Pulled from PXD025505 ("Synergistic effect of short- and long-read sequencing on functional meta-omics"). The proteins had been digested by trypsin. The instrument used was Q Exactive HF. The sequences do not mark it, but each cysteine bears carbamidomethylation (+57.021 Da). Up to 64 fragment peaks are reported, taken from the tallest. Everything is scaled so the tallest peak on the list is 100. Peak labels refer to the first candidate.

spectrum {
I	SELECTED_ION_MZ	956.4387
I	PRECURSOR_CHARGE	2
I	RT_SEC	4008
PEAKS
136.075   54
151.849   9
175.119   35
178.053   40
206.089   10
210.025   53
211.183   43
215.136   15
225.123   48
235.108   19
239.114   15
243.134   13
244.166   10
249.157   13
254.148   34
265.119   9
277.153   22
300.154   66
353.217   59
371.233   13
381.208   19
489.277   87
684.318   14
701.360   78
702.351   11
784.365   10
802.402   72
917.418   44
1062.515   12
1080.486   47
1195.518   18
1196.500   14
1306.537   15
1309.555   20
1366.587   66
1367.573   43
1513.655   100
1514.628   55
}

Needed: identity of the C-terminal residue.
It is arginine (R).

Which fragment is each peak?
y1 +R at 175.119, y5 at 489.277, y7 +PD at 701.360, y8 +T at 802.402, y9 +D at 917.418, y10 +Y at 1080.486, y11 +D at 1195.518, y12 +N at 1309.555, y13 +G at 1366.587, y14 +F at 1513.655, b2 +EL at 243.134, b3 +G at 300.154, y7-NH3 at 684.318, b2-H2O at 225.123, b4-H2O at 381.208, a2 at 215.136, Y immonium at 136.075

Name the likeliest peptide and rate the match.
ELGVFGNDYDTPDGTGVR
Estimated confidence: 99%

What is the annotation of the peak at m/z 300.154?
The signal at m/z 300.154 is annotated b3: the first 3 residues (ELG), charge 1+.

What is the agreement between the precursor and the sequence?
Taking 956.4396 as the calculated m/z, the error equals -0.9 ppm.

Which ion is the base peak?
m/z 1513.655: y14, the last 14 residues (FGNDYDTPDGTGVR), charge 1+.